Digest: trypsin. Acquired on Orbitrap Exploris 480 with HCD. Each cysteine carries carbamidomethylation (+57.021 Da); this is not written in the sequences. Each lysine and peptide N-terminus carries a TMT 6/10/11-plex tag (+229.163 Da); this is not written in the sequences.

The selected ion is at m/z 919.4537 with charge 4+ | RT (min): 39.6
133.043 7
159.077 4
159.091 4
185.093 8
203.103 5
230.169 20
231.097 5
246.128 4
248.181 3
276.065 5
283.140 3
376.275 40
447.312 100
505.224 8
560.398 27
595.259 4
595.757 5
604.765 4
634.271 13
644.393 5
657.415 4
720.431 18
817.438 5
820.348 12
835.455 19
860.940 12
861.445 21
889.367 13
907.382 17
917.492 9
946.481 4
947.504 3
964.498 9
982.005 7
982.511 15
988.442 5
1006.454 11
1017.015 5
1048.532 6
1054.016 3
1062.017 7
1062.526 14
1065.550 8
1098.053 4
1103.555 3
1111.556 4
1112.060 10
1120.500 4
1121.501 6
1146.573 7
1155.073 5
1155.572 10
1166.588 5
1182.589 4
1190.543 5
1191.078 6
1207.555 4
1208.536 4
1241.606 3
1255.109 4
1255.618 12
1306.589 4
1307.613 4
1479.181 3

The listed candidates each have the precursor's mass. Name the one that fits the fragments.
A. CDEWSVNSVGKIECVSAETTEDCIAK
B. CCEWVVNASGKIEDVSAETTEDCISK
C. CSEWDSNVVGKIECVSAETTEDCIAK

Answer: A
Compare the matched b and y ions: 22 for A, 4 for B and 17 for C.

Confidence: very strong
Matched peaks:
y1	376.28
y2	447.31
y3	560.40
y4	720.43
y5	835.46
y6	964.50
y7	1065.55
y8	1166.59
b2	505.22
b3	634.27
b4	820.35
b5	907.38
b6	1006.45
b7	1120.50
b9	1306.59
b11 2+	860.94
b12 2+	917.49
b13 2+	982.01
b14 2+	1062.02
b15 2+	1111.56
b16 2+	1155.07
b18 2+	1255.11
y5-H2O	817.44
y6-H2O	946.48
y7-NH3	1048.53
b5-H2O	889.37
b6-H2O	988.44
b16-NH3 2+	1146.57
int SA	159.08
int TT-H2O	185.09
int TT	203.10
int ET	231.10
int DC	276.07
int GKIE	657.42
immonium C(cam)	133.04
immonium W	159.09
intact tag	230.17
b11 2+ iso1	861.45
b13 2+ iso1	982.51
b14 2+ iso1	1062.53
b15 2+ iso1	1112.06
b16 2+ iso1	1155.57